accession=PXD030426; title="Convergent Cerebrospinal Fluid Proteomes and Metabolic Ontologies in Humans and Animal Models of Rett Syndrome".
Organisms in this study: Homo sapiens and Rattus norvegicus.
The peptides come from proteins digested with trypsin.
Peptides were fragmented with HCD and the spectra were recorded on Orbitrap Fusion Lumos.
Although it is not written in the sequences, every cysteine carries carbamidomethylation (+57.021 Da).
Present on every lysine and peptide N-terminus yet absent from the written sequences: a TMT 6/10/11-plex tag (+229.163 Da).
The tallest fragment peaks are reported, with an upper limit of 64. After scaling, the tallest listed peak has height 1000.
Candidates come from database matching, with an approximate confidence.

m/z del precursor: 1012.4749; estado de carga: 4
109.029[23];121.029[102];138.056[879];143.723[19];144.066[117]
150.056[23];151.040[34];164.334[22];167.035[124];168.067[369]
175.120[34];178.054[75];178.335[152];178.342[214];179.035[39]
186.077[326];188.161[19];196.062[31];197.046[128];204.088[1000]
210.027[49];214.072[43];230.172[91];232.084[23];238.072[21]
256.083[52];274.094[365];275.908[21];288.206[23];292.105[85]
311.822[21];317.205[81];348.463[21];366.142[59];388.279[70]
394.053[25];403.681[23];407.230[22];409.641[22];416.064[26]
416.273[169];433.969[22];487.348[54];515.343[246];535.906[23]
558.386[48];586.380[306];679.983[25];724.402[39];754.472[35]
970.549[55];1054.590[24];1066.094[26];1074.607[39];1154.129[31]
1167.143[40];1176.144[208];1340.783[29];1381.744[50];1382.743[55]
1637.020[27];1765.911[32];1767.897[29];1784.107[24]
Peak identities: 175.120 is y1 | 288.206 is y2 | 724.402 is y6 | 317.205 is b1 | 416.273 is b2 | 515.343 is b3 | 586.380 is b4 | 754.472 is b6 | 970.549 is b8 | 388.279 is a2 | 487.348 is a3 | 558.386 is a4 | 138.056 is oxonium HexNAc fragment | 144.066 is oxonium HexNAc fragment | 168.067 is oxonium HexNAc-2H2O | 186.077 is oxonium HexNAc-H2O | 204.088 is oxonium HexNAc | 366.142 is oxonium HexHexNAc | 1074.607 is Y0(2+) | 1176.144 is Y1(2+) | 230.172 is whole tag
Possible sequences:
1. SVVAPATDGGLNLTSTFLR with an N-glycan of about 1899 Da, composition not settled (confidence 90%)
Measured neutral mass: 4045.870 Da